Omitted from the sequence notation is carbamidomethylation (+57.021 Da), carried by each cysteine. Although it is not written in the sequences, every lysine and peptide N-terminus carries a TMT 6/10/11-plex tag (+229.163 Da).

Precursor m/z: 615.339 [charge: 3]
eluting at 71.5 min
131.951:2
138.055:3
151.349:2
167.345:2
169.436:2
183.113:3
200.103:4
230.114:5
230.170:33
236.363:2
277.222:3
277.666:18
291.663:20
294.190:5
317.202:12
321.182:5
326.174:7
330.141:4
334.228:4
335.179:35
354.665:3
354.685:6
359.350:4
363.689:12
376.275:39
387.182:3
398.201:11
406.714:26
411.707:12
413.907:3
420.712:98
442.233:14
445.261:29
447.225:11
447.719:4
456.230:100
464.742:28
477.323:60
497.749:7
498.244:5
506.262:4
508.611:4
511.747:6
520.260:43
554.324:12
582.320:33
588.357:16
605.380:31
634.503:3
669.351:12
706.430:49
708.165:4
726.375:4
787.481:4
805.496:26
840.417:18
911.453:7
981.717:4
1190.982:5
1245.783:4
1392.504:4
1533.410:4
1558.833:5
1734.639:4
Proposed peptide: SQHSGNAQVTQTK
Conf.: confident
Monoisotopic mass: 1842.9954 Da; Backbone bonds with an ion: 12 of 12; Protein match: ATP-dependent RNA helicase DDX1 (DDX1, Q92499); Precursor neutral mass: 1842.995 Da; Residues the ladder does not order: none
Peak assignments:
internal-AQ: 200.10
internal-TQ: 230.11
tag ion: 230.17
b3++: 291.66
y3-H2O++: 294.19
b1: 317.20
b4-H2O++: 326.17
internal-SGNA: 330.14
b4++: 335.18
b5-H2O++: 354.69
b5++: 363.69
y1: 376.28
b6-H2O++: 411.71
b6++: 420.71
b2: 445.26
b7-H2O++: 447.23
b7-NH3++: 447.72
b7++: 456.23
y2: 477.32
b8-NH3++: 511.75
b8++: 520.26
a3: 554.32
b3: 582.32
y3-NH3: 588.36
y3: 605.38
b4: 669.35
y4: 706.43
b5: 726.38
y5-H2O: 787.48
y5: 805.50
b6: 840.42
b7: 911.45

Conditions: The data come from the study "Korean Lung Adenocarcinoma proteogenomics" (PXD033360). Sample species: Homo sapiens. Sample conditions: material: lung tissue; clinical group: never-smoker lung adenocarcinoma without EGFR or ALK alteration; extract: tryptic peptides, high-pH reversed-phase fraction, global proteome; fraction: 18. The protease here was trypsin. Spectra were acquired by HCD fragmentation; the instrument was Q Exactive.